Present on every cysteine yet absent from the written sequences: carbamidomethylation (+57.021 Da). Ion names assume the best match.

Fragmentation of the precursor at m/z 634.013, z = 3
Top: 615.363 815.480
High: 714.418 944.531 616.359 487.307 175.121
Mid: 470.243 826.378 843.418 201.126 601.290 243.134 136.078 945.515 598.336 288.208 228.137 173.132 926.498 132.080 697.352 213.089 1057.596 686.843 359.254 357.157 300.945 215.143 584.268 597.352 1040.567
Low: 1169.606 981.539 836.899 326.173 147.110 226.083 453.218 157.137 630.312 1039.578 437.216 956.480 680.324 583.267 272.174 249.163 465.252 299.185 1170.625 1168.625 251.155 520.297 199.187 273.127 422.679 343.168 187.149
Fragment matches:
175.121 → y1
288.208 → y2
487.307 → y4
615.363 → y5
714.418 → y6
815.480 → y7
944.531 → y8
1057.596 → y9
357.157 → b3
470.243 → b4
601.290 → b5
843.418 → b7
956.480 → b8
598.336 → y5-NH3
926.498 → y8-H2O
1039.578 → y9-H2O
1040.567 → y9-NH3
520.297 → y9-H2O 2+
1168.625 → y10-H2O
1169.606 → y10-NH3
226.083 → b2-NH3
453.218 → b4-NH3
583.267 → b5-H2O
697.352 → b6-NH3
826.378 → b7-NH3
173.132 → internal TV-CO
201.126 → internal TV
228.137 → internal NL
First choice: NQNLMLELETVQQALR
Estimated probability: 0.99
Mods: none
Calculated mass: 1898.9884 Da
Bond coverage: 11 of 15
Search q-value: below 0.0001
From protein: Centromere protein F (CENPF, P49454)
Precursor neutral mass: 1899.017 Da
Stretches of unproven order: N1-N3, L6-E7, Q13-A14

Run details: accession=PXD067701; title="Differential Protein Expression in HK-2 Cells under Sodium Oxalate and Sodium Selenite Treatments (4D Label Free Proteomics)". The biological source of the sample is Homo sapiens. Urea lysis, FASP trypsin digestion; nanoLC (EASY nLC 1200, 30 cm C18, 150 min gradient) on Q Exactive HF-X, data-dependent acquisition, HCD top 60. Conditions of this sample: strain: HK-2; material: cells; treatment: sodium oxalate. The proteins underwent trypsin digestion. Precursors were fragmented using HCD.